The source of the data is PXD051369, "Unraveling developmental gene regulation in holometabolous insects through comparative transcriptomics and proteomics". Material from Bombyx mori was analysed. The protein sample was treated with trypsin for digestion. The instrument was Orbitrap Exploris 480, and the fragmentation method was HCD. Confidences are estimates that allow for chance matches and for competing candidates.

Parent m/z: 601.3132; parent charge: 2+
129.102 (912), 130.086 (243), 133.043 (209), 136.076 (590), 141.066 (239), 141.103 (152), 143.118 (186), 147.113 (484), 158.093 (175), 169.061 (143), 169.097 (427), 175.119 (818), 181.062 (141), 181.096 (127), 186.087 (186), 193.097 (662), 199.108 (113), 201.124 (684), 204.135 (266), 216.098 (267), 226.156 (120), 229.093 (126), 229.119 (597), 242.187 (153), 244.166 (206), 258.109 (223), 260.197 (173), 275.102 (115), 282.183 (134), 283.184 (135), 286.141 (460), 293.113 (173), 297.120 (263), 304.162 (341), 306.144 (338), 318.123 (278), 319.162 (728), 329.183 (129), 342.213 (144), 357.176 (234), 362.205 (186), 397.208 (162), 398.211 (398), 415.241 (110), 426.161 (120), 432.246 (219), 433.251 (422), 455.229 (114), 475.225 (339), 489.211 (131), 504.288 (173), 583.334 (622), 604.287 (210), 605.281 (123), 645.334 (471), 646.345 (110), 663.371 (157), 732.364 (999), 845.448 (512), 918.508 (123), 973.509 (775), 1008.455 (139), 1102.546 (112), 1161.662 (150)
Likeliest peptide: VEGALSGIGGADR
Match confidence: very high
Also possible: none
Formula: C49H84N16O19
Calculated monoisotopic mass: 1200.6099 Da
Error: +1.6 ppm
Share of listed intensity explained: 35%
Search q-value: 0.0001
Neutral mass: 1200.612 Da
Peak annotations: 175.119 (y1); 475.225 (y5); 645.334 (y7); 732.364 (y8); 845.448 (y9); 973.509 (y11); 1102.546 (y12); 229.119 (b2); 286.141 (b3); 357.176 (b4); 158.093 (y1-NH3); 201.124 (a2); 329.183 (a4); 186.087 (GGA internal); 258.109 (EGA internal)